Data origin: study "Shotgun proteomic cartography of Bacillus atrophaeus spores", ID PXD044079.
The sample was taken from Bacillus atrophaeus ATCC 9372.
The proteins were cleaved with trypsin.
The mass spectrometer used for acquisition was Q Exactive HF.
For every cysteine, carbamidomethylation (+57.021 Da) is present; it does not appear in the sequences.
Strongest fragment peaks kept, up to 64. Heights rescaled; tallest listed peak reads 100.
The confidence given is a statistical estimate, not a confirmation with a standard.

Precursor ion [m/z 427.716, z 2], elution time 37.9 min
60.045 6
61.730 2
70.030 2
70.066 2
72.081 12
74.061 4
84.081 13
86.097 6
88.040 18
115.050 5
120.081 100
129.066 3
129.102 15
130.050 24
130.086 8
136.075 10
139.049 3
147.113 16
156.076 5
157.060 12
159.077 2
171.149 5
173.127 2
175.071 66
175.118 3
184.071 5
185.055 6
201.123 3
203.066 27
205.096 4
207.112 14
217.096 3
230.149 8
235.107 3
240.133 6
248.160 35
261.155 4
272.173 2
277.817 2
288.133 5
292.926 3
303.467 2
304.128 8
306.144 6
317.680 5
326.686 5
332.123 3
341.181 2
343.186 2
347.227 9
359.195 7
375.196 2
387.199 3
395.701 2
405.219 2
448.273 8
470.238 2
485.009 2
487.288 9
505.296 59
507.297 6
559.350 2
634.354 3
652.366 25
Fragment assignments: 147.113 = y1 +K, 248.160 = y2 +T, 347.227 = y3 +V, 448.273 = y4 +T, 505.296 = y5 +G, 652.366 = y6 +F, 326.686 = y6^2, 203.066 = b2 +DS, 129.102 = y1-18, 130.086 = y1-17, 230.149 = y2-18, 487.288 = y5-18, 634.354 = y6-18, 317.680 = y6-18^2, 185.055 = b2-18, 332.123 = b3-18, 88.040 = a1, 175.071 = a2, 159.077 = int. GT, 173.127 = int. TV-28, 201.123 = int. TV, 205.096 = int. FG, 207.112 = int. SF-28, 217.096 = int. SF-18, 235.107 = int. SF, 288.133 = int. FGT-18, 306.144 = int. FGT, 359.195 = int. GTVT, 60.045 = imm. S, 72.081 = imm. V, 74.061 = imm. T, 84.081 = imm. K-17, 120.081 = imm. F
Best match: DSFGTVTK (99%)
Elemental formula: C37H59N9O14
Bonds covered: 6 of 7
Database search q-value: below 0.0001
Organism: Bacillus atrophaeus
Stretches of unproven order: D1-S2